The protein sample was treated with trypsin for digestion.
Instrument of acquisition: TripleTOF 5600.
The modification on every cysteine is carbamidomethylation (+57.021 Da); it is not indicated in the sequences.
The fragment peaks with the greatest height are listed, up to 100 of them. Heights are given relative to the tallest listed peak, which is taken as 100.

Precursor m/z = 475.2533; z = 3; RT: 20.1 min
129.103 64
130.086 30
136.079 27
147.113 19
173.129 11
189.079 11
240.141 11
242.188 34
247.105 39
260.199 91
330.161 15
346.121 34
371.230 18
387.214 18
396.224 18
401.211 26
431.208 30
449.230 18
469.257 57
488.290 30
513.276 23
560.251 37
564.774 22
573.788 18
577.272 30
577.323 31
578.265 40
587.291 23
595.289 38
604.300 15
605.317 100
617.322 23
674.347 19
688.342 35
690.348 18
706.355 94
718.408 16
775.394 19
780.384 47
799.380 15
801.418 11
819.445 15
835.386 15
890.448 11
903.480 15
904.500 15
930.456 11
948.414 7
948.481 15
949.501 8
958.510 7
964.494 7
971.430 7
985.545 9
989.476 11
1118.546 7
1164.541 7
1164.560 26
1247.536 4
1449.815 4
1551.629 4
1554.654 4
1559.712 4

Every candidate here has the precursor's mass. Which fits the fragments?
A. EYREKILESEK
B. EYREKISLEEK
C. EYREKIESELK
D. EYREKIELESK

C

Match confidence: 99%
Peak annotations: 129.10 (y1-H2O) | 130.09 (y1-NH3) | 136.08 (immonium Y) | 147.11 (y1) | 242.19 (y2-H2O) | 260.20 (y2) | 371.23 (y3-H2O) | 401.21 (b6-H2O^2) | 431.21 (b3-H2O) | 469.26 (precursor-H2O^3) | 560.25 (b4-H2O) | 573.79 (b9-H2O^2) | 578.27 (b4) | 605.32 (y5) | 688.34 (b5-H2O) | 706.36 (b5) | 718.41 (y6) | 801.42 (b6-H2O) | 819.45 (b6) | 930.46 (b7-H2O) | 948.48 (b7) | 958.51 (y8-NH3) | 1164.56 (b9)